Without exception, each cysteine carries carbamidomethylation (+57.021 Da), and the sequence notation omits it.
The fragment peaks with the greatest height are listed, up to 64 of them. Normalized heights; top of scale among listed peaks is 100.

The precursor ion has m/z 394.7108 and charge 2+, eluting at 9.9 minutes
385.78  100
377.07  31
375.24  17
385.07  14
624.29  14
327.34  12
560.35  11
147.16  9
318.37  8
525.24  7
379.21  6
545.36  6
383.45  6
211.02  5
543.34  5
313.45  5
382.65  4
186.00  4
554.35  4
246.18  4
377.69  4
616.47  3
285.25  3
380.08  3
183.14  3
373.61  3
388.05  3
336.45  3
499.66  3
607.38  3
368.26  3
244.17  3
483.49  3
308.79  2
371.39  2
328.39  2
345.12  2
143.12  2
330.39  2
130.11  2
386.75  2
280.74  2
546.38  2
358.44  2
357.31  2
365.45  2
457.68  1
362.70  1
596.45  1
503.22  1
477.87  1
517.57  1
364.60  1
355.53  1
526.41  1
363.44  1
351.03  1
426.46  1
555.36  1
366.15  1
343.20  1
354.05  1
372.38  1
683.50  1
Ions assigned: 147.16 is y1, 246.18 is y2, 375.24 is y3, 385.78 is prec-H2O^2+, 525.24 is b5-H2O, 526.41 is b5-H2O 13C, 560.35 is y5, 624.29 is b6-H2O
Candidate sequences:
1) EVGQEVK [99%]
PTMs: none
Formula: C33H57N9O13
Monoisotopic mass: 787.4076 Da
Mass error: -0.7 ppm
Matched intensity: 45%
Backbone bonds with an ion: 4 of 6
Observed mass: 787.407 Da
Termini: one end was not made by the enzyme
Residues whose order the peaks leave open: E1-V2, G3-Q4

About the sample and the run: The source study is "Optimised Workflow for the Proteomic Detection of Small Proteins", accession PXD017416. Source species: Bacillus subtilis subsp. subtilis str. 168. Cells sonicated; optional small-protein enrichment on 8.5 nm pore styrene-divinylbenzene resin; TCEP/iodoacetamide; digestion with trypsin, Lys-C or Arg-C (RapiGest in main experiment); C18 tips; nanoLC C18 20 cm; top20 CID on Orbitrap Elite or top10 HCD on Q Exactive. Experimental condition: strain: 168 trp+; material: cells (intracellular proteins); extract: Lys-C digest; method: LTQ Orbitrap Elite, CID. enzyme=trypsin. The fragmentation method was CID. Fragment m/z values are accurate only to about 0.5.